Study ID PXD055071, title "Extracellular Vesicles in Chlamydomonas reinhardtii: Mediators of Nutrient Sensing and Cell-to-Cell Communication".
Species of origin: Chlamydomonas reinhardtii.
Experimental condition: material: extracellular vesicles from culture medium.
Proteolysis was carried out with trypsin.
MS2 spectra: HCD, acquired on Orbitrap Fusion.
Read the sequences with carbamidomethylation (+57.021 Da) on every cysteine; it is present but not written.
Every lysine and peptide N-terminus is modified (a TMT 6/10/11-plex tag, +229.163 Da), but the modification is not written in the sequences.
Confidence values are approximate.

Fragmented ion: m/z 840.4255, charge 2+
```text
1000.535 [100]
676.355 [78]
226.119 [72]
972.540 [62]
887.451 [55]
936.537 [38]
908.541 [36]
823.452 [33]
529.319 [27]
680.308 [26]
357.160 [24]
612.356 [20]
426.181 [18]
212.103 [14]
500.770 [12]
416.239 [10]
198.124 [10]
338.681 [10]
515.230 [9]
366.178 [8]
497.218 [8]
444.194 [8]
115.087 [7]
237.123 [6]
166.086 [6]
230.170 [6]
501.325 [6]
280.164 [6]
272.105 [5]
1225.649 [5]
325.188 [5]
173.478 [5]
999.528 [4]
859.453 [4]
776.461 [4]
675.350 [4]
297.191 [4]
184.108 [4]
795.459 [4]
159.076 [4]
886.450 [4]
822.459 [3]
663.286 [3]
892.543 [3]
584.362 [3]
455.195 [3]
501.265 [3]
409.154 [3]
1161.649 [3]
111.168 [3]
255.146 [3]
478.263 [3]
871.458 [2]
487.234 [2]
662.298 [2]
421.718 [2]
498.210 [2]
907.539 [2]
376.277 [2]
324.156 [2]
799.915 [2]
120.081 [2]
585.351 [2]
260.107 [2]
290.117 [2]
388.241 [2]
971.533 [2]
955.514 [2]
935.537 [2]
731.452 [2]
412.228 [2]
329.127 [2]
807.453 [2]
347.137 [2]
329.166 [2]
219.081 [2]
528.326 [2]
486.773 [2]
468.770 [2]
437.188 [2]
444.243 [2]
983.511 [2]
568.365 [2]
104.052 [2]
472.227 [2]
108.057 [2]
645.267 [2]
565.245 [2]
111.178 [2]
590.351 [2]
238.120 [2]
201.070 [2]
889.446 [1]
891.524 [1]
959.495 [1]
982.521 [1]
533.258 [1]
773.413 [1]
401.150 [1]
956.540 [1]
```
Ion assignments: 166.086 y1 | 237.123 y2 | 324.156 y3 | 455.195 y4 | 680.308 y6 | 416.239 b2 | 529.319 b3 | 676.355 b4 | 773.413 b5 | 887.451 b6 | 1000.535 b7 | 1225.649 b9 | 437.188 y4-H2O | 565.245 y5-H2O | 662.298 y6-H2O | 663.286 y6-NH3 | 612.356 b4-CH4SO | 823.452 b6-CH4SO | 936.537 b7-CH4SO | 982.521 b7-H2O | 983.511 b7-NH3 | 1161.649 b9-CH4SO | 388.241 a2 | 501.325 a3 | 859.453 a6 | 972.540 a7 | 272.105 int MSA-H2O | 290.117 int MSA | 325.188 int PNI | 329.127 int QMS-H2O | 347.137 int QMS | 357.160 int PQM | 444.194 int PQMS | 472.227 int IM(ox)PN | 515.230 int PQMSA | 104.052 imm M | 120.081 imm F | 230.170 tag ion
Sequence: GEIM(ox)PNIPQMSAF, 99%
Bond coverage: 10 of 12
Species: Escherichia coli
Measured neutral mass: 1678.836 Da
Termini: one end was not made by the enzyme
Order not shown by the fragments: G1-E2, P8-Q9